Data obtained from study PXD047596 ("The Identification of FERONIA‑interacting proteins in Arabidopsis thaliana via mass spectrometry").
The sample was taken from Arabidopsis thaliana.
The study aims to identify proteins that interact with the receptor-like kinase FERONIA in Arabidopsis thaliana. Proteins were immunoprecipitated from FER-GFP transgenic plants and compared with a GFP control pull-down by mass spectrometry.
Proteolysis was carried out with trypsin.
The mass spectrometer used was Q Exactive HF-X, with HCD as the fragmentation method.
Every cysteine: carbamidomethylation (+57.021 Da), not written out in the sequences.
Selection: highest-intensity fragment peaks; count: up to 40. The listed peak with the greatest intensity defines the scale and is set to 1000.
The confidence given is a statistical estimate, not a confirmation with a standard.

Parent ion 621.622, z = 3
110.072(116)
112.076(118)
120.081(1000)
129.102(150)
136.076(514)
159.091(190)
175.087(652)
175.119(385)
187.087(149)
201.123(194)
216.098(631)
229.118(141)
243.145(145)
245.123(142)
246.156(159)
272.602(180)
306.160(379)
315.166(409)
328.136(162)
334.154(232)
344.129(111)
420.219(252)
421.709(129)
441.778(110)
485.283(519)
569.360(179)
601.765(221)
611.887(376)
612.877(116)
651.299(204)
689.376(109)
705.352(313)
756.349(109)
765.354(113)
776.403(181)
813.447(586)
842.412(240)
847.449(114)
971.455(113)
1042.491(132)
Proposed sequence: FWEVVCAEHGIDSTGR
Estimated confidence: near certain, 99%
Runners-up: n/a
Modifications: only the fixed ones
Molecular formula: C81H119N23O26S
Matched intensity: 43%
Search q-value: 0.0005
Source protein: Tubulin beta-8 chain (TUBB8, P29516)
Residues: 20-35
Order not fixed by the main ion series: F1-W2, E3-V4, G10-D12, S13-G15
Matched peaks:
120.08	immonium F
175.12	y1
306.16	a2
705.35	y7
420.22	y4
842.41	y8
334.15	b2
601.77	y11²⁺
651.30	y12²⁺
201.12	int(EV-CO)
159.09	immonium W
229.12	int(EV)
1042.49	y10
421.71	y8²⁺
110.07	immonium H
971.46	y9
765.35	y14²⁺
756.35	y14-H2O²⁺